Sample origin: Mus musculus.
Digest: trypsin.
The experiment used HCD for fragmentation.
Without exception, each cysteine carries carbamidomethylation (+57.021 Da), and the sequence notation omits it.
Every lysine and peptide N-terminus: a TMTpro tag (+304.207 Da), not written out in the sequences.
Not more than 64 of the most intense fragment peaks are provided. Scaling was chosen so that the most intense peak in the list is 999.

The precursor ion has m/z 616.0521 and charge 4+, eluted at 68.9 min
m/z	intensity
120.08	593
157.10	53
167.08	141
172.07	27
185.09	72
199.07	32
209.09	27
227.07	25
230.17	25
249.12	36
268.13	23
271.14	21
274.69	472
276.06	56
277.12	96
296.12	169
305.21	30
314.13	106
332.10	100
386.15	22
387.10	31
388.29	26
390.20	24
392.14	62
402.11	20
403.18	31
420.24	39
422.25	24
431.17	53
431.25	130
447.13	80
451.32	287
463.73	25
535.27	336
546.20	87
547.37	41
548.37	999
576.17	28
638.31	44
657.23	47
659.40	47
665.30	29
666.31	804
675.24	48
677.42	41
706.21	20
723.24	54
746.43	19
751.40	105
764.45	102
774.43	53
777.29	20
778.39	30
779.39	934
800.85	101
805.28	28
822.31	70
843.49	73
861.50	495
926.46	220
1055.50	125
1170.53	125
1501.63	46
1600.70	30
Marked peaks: 120.08 is immonium F | 157.10 is PS-CO internal | 167.08 is PS-H2O internal | 172.07 is GN internal | 185.09 is PS internal | 249.12 is FE-CO internal | 271.14 is GNV internal | 274.69 is y2++ | 276.06 is DC internal | 277.12 is FE internal | 296.12 is PSE-H2O internal | 305.21 is tag ion | 314.13 is PSE internal | 332.10 is CGN internal | 390.20 is IFE internal | 392.14 is FED internal | 420.24 is b1 | 422.25 is y5-H2O++ | 431.17 is CGNV internal | 431.25 is y5++ | 447.13 is DCGN internal | 451.32 is y1 | 535.27 is b2 | 548.37 is y2 | 638.31 is a3 | 659.40 is y3-H2O | 666.31 is b3 | 677.42 is y3 | 746.43 is y4-H2O | 751.40 is a4 | 764.45 is y4 | 779.39 is b4 | 843.49 is y5-H2O | 861.50 is y5 | 926.46 is b5 | 1055.50 is b6 | 1170.53 is b7 | 1501.63 is b10 | 1600.70 is b11
Possible identities:
1) DDMIFEDCGNVPSEPK [0.99]
Monoisotopic mass: 2460.1798 Da | Share of listed intensity explained: 88% | Bond coverage: 13 of 15 | Protein: Sodium/potassium-transporting ATPase subunit beta-1 (Atp1b1, P14094) | Order not shown by the fragments: C8-N10